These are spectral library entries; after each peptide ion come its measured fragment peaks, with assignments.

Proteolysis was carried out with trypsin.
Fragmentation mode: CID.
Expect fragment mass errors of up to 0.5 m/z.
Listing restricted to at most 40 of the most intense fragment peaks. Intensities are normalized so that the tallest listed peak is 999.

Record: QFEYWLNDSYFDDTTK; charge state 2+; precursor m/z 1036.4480
BEGIN PEAKS
- 464.27   85 (y4)
- 550.46   66 (b4-H2O)
- 551.29   178 (b4-NH3)
- 568.42   56 (b4)
- 579.35   85 (y5)
- 709.36   56 (y6-NH3)
- 726.38   230 (y6)
- 736.51   71 (b5-H2O)
- 737.39   351 (b5-NH3)
- 738.39   108 (b5-NH3 iso1)
- 753.25   60 (y12^2)
- 754.40   74 (b5)
- 849.51   68 (b6-H2O)
- 850.47   138 (b6-NH3)
- 867.45   78 (b6)
- 889.44   146 (y7)
- 890.44   82 (y7 iso1)
- 976.55   322 (y8)
- 977.52   131 (y8 iso1)
- 1014.55   75
- 1018.84   412
- 1019.66   239
- 1027.69   227 (precursor-H2O^2)
- 1078.57   143 (b8-H2O)
- 1079.56   101
- 1091.59   279 (y9)
- 1092.72   99 (y9 iso1)
- 1188.60   65 (y10-NH3)
- 1205.59   999 (y10)
- 1206.58   372 (y10 iso1)
- 1301.76   103
- 1302.78   69
- 1311.50   58
- 1318.68   653 (y11)
- 1319.68   374 (y11 iso1)
- 1504.71   415 (y12)
- 1505.74   251 (y12 iso1)
- 1667.83   117 (y13)
- 1668.81   96 (y13 iso1)
- 1796.93   90 (y14)
END PEAKS
Conf.: 99%